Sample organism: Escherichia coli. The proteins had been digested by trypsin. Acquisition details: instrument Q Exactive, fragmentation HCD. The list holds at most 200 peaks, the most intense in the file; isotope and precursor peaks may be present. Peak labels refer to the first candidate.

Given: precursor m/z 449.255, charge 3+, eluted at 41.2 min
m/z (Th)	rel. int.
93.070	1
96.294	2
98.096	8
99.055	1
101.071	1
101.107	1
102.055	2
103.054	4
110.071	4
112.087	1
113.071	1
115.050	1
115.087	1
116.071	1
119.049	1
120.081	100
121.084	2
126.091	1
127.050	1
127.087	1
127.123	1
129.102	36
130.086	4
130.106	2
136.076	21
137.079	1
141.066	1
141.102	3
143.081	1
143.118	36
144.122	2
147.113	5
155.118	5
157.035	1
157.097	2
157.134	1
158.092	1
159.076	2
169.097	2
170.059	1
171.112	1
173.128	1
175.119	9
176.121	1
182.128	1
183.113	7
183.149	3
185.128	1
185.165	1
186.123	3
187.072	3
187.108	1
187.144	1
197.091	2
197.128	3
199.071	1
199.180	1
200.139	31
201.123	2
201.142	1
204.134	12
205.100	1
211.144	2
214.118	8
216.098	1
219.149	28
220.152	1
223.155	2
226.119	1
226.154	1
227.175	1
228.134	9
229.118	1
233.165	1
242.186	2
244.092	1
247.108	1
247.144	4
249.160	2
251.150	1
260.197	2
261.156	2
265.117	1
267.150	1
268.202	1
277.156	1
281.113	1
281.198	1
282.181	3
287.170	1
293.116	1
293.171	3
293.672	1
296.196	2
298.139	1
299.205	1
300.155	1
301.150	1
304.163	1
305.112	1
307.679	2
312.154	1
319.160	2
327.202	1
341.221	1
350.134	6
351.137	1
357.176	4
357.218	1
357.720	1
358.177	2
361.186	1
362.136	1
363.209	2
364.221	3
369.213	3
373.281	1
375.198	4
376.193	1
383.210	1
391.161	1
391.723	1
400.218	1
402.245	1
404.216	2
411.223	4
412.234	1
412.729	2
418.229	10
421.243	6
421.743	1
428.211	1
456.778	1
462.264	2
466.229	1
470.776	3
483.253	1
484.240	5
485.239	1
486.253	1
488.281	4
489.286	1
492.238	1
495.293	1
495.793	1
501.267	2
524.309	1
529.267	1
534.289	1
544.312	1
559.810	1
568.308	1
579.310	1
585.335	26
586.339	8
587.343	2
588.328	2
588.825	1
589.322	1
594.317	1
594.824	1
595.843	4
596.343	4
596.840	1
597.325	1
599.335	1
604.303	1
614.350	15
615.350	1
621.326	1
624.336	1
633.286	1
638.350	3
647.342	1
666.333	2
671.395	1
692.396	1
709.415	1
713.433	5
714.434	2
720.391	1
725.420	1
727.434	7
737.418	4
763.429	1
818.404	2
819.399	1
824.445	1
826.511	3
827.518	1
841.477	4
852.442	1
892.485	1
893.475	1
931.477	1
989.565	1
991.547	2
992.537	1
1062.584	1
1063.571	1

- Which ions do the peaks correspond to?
  175.119 is y1; 304.163 is y2; 375.198 is y3; 488.281 is y4; 585.335 is y5; 293.171 is y5(2+); 713.433 is y6; 357.218 is y6(2+); 826.511 is y7; 495.293 is y8(2+); 559.810 is y9(2+); 588.328 is y10(2+); 171.112 is b1; 228.134 is b2; 357.176 is b3; 158.092 is y1-NH3; 568.308 is y5-NH3; 143.118 is a1; 200.139 is a2; 282.181 is int. PLA; 350.134 is int. GEY; 411.223 is int. PLAE; 534.289 is int. EYLK; 101.107 is immonium K; 102.055 is immonium E; 112.087 is immonium R-NH3; 136.076 is immonium Y; 137.079 is immonium Y iso1; 144.122 is a1 iso1; 176.121 is y1 iso1; 201.142 is a2 iso1; 293.672 is y5(2+) iso1; 351.137 is int. GEY iso1; 357.720 is y6(2+) iso1; 358.177 is b3 iso1; 489.286 is y4 iso1; 495.793 is y8(2+) iso1; 586.339 is y5 iso1; 587.343 is y5 iso2; 588.825 is y10(2+) iso1; 589.322 is y10(2+) iso2; 714.434 is y6 iso1; 827.518 is y7 iso1

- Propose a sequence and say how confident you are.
  [Carbamidomethyl]-LGEYLKPLAER (prob. 85%); none of these (prob. 15%)

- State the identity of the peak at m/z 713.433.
  The signal at m/z 713.433 corresponds to y6, namely the last 6 residues (KPLAER), charge 1+.

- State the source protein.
  Glycerol dehydrogenase (gldA, P0A9S5), residues 21 to 31.